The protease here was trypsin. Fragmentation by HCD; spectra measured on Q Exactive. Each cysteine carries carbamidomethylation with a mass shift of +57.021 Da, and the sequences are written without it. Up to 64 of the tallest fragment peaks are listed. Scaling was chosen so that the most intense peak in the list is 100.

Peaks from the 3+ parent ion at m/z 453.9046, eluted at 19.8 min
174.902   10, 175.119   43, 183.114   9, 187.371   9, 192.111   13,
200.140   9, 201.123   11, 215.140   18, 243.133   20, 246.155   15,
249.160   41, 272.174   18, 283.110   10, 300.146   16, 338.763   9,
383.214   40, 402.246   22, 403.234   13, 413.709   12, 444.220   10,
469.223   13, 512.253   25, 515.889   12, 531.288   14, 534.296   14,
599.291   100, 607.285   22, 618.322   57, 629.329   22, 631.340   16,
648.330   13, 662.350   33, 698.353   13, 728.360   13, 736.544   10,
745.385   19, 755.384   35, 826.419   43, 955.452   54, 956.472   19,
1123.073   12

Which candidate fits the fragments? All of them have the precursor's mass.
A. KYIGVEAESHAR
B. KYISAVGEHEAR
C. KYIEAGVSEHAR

Best fit: C

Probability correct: 0.99
Assignments:
- y5, 599.291
- y9, 955.452
- y1, 175.119
- y8, 826.419
- y3, 383.214
- y7, 755.384
- b6, 662.350
- y4, 512.253
- IE internal, 243.133
- IE-28 internal, 215.140
- y5(2+), 300.146
- y2, 246.155
- b4, 534.296
- y9-18(2+), 469.223
- y3(2+), 192.111
- y6, 698.353
- y8(2+), 413.709